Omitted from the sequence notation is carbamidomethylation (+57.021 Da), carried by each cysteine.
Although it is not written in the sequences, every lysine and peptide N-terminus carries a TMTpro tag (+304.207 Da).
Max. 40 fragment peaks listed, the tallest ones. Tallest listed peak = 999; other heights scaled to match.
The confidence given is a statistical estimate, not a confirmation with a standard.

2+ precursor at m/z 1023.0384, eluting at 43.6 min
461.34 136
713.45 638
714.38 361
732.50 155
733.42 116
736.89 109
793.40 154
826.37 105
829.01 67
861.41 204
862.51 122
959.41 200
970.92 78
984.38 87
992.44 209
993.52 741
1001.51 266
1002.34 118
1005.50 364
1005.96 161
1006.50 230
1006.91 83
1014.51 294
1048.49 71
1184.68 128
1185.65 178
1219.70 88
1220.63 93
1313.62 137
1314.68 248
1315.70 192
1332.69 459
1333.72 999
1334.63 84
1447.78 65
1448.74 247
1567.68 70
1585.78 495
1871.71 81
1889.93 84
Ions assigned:
| m/z | ion |
|---|---|
| 713.45 | b(3) |
| 1332.69 | y(14) |
| 714.38 | b(3)+i |
| 1314.68 | y(14)-18 |
| 861.41 | y(9) |
| 732.50 | y(8) |
| 1313.62 | b(9) |
| 461.34 | b(1) or y(5) |
| 1184.68 | b(8) |
| 862.51 | y(9)+i |
| 826.37 | b(4) |
| 1219.70 | y(13) |
| 1567.68 | y(16)-17 |
| 1447.78 | y(15) |
Assignment: RHDLATGEESALATGGR
Posterior probability: 90%
Modified residues: only the fixed ones | Chemical formula: C78[13C]7H142N26[15N]2O30 | Calculated mass: 2044.0622 Da | Intensity explained: 33% | Backbone bonds with an ion: 5 of 16 | Protein: TolB protein (KY5_0227c, A0A291Q171) | Position in protein: 437-453 | Order taken from the database: R1-H2, A5-E8, S10-R17

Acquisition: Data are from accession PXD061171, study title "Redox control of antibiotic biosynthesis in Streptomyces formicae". The biological material was derived from Streptomyces formicae. Sample conditions: material: whole-cell biomass; medium: SFM agar; time: 5 days growth. Cleaved with trypsin. Fragmentation was carried out by CID, with Orbitrap Eclipse as the instrument. Fragment m/z values are accurate only to about 0.5.